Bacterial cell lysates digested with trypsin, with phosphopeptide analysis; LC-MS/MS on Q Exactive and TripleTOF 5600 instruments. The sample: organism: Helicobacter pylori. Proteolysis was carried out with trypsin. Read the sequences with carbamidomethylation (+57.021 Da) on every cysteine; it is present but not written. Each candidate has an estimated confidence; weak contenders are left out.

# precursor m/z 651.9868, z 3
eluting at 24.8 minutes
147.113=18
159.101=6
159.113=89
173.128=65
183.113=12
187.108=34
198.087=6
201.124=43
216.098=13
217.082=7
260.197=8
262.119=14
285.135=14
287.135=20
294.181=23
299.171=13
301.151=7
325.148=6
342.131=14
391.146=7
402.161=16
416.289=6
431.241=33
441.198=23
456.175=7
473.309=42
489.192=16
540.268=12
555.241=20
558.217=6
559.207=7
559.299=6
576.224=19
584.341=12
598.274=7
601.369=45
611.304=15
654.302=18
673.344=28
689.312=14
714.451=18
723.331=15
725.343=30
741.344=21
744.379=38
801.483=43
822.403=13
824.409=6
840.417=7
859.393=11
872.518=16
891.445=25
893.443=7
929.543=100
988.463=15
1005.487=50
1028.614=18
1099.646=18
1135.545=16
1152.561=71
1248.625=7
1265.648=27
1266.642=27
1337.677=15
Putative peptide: ISSDTNALFNFANQHFK
Confidence in the match: 0.99
Precursor error: +0.3 ppm; Share of listed intensity explained: 40%; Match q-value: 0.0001; Protein's organism: Helicobacter pylori; Residues whose order the peaks leave open: I1-S2, S3-A7
Annotated peaks:
- y1, 147.113
- y2, 294.181
- y3, 431.241
- y4, 559.299
- y5, 673.344
- y6, 744.379
- y7, 891.445
- y8, 1005.487
- y9, 1152.561
- y10, 1265.648
- b2, 201.124
- b7, 689.312
- y8-NH3, 988.463
- y10-NH3, 1248.625
- b2-H2O, 183.113
- a2, 173.128
- int. TNA, 287.135
- int. NAL, 299.171
- int. SSDT, 391.146
- int. DTNA, 402.161
- y10 iso1, 1266.642